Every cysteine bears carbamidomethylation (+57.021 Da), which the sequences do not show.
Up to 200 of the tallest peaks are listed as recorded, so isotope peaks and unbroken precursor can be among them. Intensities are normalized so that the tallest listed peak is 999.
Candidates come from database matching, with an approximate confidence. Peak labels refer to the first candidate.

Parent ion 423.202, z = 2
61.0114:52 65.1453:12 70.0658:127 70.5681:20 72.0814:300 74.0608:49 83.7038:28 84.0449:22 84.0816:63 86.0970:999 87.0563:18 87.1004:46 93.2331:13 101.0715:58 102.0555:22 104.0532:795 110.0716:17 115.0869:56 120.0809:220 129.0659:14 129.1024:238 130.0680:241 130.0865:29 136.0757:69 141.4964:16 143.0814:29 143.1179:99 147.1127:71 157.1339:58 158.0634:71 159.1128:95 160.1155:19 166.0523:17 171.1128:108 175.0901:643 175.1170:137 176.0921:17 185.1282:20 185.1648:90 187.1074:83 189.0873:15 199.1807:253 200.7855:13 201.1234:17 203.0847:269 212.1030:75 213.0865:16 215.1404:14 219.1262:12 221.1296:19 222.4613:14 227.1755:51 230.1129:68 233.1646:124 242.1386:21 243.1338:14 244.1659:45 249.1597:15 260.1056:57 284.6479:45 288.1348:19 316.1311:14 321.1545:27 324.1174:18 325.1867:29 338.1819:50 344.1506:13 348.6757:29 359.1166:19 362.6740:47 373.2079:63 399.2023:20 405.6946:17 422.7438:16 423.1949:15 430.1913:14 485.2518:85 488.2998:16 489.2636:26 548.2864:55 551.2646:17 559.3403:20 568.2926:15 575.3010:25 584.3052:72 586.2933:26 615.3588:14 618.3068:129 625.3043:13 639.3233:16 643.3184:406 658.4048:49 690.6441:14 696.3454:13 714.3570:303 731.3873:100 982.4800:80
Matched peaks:
74.0608,Imm-T
104.0532,Imm-M
120.0809,Imm-F
136.0757,Imm-Y
175.0901,a2
175.1170,y1
176.0921,a2 13C
203.0847,b2
212.1030,internal AGT-H2O
230.1129,internal AGT
260.1056,b3
284.6479,y4-H2O++
321.1545,y2-NH3
338.1819,y2
348.6757,y6-H2O++
485.2518,y3
568.2926,y4-H2O
586.2933,y4
625.3043,y5-H2O
643.3184,y5
696.3454,y6-H2O
714.3570,y6
Peptide: MAGTFYR [confident, 99%]
Bond coverage: 6 of 6 | Residues the ladder does not order: none

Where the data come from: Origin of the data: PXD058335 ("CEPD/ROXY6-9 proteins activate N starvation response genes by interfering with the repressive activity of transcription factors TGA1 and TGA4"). The material is from Arabidopsis thaliana. Conditions of this sample: strain: Col-0; material: root; treatment: biotin 150 µM, 1 h; extract: streptavidin pull-down of biotinylated proteins. The digest was prepared with trypsin. MS/MS acquired on Q Exactive HF. Multiply charged fragments may be listed at their singly charged m/z, since the data were charge-deconvoluted.